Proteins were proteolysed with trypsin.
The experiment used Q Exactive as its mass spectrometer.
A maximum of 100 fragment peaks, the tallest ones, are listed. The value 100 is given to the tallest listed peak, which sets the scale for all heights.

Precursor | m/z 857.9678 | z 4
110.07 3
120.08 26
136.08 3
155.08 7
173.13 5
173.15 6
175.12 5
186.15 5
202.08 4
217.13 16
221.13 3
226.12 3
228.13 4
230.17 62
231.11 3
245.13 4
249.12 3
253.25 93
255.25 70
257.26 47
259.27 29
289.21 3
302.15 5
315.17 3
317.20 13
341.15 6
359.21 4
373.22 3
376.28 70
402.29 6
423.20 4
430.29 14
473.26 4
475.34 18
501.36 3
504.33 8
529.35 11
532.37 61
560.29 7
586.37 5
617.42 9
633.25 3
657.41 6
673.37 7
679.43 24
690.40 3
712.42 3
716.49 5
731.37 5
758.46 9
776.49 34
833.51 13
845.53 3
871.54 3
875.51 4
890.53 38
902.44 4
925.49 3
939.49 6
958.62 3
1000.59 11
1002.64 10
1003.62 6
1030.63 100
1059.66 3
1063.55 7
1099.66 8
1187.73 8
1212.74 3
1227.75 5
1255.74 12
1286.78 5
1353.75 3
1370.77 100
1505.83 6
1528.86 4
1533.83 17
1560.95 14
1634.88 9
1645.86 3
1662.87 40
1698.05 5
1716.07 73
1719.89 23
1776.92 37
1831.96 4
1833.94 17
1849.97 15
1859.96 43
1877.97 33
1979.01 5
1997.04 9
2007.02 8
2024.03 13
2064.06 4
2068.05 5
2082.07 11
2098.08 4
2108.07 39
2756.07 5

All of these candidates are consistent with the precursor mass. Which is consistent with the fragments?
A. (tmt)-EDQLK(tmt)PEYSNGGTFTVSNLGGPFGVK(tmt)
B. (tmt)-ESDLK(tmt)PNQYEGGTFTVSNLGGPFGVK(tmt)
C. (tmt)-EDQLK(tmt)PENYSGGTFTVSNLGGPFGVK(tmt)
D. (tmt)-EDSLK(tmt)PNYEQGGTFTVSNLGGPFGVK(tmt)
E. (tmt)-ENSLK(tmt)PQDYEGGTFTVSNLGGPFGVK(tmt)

E

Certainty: 99%
Fragment ions: imm F (120.08) | imm Y (136.08) | GP internal (155.08) | NS internal (202.08) | PF-CO internal (217.13) | TF-CO internal (221.13) | PQ internal (226.12) | NL internal (228.13) | tag ion (230.17) | TF-H2O internal (231.11) | PF internal (245.13) | TF internal (249.12) | GPF internal (302.15) | NSL internal (315.17) | PQD internal (341.15) | b(1) (359.21) | y(1) (376.28) | b(2) (473.26) | y(2) (475.34) | y(3) (532.37) | b(3) (560.29) | PQDYE internal (633.25) | b(4) (673.37) | y(4) (679.43) | y(5) (776.49) | y(6) (833.51) | y(7) (890.53) | b(13)(2+) (939.49) | a(5) (1002.64) | y(8) (1003.62) | b(5) (1030.63) | b(15)(2+) (1063.55) | a(7) (1227.75) | b(7) (1255.74) | b(8)-NH3 (1353.75) | b(8) (1370.77) | a(9) (1505.83) | b(9) (1533.83) | a(10) (1634.88) | b(10)-NH3 (1645.86) | b(10) (1662.87) | b(11) (1719.89) | b(12) (1776.92) | a(13) (1849.97) | b(13)-H2O (1859.96) | b(13) (1877.97) | b(14)-H2O (2007.02) | b(15)-H2O (2108.07)
Apparently also in the isolation window: (tmt)-SIVGATLEVIQK(tmt) [z=2] - b(2) (430.29) | y(2) (504.33) | b(3) (529.35) | b(4) (586.37) | y(3) (617.42) | b(5) (657.41) | y(4) (716.49) | b(6) (758.46) | y(5) (845.53) | b(7) (871.54) | y(6) (958.62) | b(8) (1000.59) | y(7) (1059.66) | b(9) (1099.66) | y(9) (1187.73) | b(10) (1212.74) | y(10) (1286.78)